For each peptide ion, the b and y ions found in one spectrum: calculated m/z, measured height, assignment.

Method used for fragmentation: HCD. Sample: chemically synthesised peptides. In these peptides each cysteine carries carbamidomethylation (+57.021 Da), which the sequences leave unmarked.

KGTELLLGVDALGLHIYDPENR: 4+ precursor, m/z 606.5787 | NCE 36
175.119   50 (y1)
186.124   10 (b2)
289.162   150 (y2)
416.214   40 (b4)
515.257   1000 (y4)
522.249   140 (y8 2+)
529.298   190 (b5)
578.791   20 (y9 2+)
607.302   170 (y10 2+)
630.284   50 (y5)
642.382   420 (b6)
663.844   60 (y11 2+)
699.362   110 (y12 2+)
755.466   60 (b7)
756.876   140 (y13 2+)
793.348   260 (y6)
806.410   30 (y14 2+)
812.488   210 (b8)
834.921   70 (y15 2+)
906.432   190 (y7)
911.556   20 (b9)
1026.583   20 (b10)
1043.490   130 (y8)
1097.620   20 (b11)
1156.575   20 (y9)
1213.596   60 (y10)

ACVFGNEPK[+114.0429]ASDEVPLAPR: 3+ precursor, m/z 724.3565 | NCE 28
175.119   20 (y1)
232.075   480 (b2)
272.172   120 (y2)
277.176   200 (y5 2+)
326.711   10 (y6 2+)
331.143   230 (b3)
343.209   70 (y3)
456.293   60 (y4)
478.212   30 (b4)
535.233   10 (b5)
553.346   1000 (y5)
652.414   80 (y6)
697.375   390 (y12 2+)
760.328   20 (b13 2+)
778.319   50 (b7)
781.457   80 (y7)
847.429   60 (y15 2+)
896.484   90 (y8)
920.963   120 (y16 2+)
970.497   50 (y17 2+)
983.516   140 (y9)
1054.553   130 (y10)
1117.510   10 (b9)
1188.547   10 (b10)
1296.691   20 (y11)
1393.743   70 (y12)
1618.717   10 (b14)

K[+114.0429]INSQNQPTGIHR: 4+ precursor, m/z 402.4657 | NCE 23
175.119   60 (y1)
227.466   30 (y6 3+)
235.640   30 (b3 2+)
241.645   20 (y4 2+)
270.152   30 (y7 3+)
279.156   60 (b4 2+)
292.169   40 (y5 2+)
308.167   20 (y8 3+)
312.178   100 (y2)
340.696   1000 (y6 2+)
343.185   40 (b5 2+)
350.853   10 (y9 3+)
356.229   220 (b2)
379.863   30 (y10 3+)
400.206   90 (b6 2+)
404.725   40 (y7 2+)
417.878   40 (y11 3+)
425.262   30 (y3)
461.746   230 (y8 2+)
464.236   60 (b7 2+)
470.272   170 (b3)
482.283   260 (y4)
525.776   50 (y9 2+)
557.304   150 (b4)
569.292   150 (y10 2+)
583.331   190 (y5)
626.313   70 (y11 2+)
680.384   600 (y6)
685.363   130 (b5)
799.406   50 (b6)
808.442   20 (y7)
922.485   20 (y8)

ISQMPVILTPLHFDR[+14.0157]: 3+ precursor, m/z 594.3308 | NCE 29
189.135   110 (y1)
201.123   120 (b2)
329.182   210 (b3)
399.716   140 (y6 2+)
450.240   100 (y7 2+)
506.782   50 (y8 2+)
563.324   280 (y9 2+)
588.289   110 (y4)
612.859   110 (y10 2+)
661.385   1000 (y11 2+)
726.905   270 (y12 2+)
769.428   50 (b7)
798.426   920 (y6)
834.451   210 (y14 2+)
899.473   500 (y7)
1012.557   490 (y8)
1125.641   270 (y9)
1321.763   170 (y11)

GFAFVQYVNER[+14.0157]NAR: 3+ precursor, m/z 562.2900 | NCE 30
175.119   20 (y1)
205.097   320 (b2)
265.662   10 (y4 2+)
276.134   220 (b3)
330.183   10 (y5 2+)
360.199   10 (y3)
387.204   20 (y6 2+)
423.203   30 (b4)
436.738   40 (y7 2+)
518.270   210 (y8 2+)
530.316   20 (y4)
582.299   660 (y9 2+)
631.834   860 (y10 2+)
705.368   850 (y11 2+)
740.886   1000 (y12 2+)

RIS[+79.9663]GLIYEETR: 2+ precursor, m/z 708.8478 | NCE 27
175.119   180 (y1)
270.192   220 (b2)
276.167   1000 (y2)
405.209   240 (y3)
437.191   120 (b3)
534.252   80 (y4)
607.296   150 (b5)
697.315   320 (y5)
720.380   290 (b6)
810.399   200 (y6)
883.444   80 (b7)
923.483   90 (y7)
980.505   840 (y8)
1012.486   120 (b8)
1141.529   320 (b9)
1147.503   120 (y9)
1260.587   60 (y10)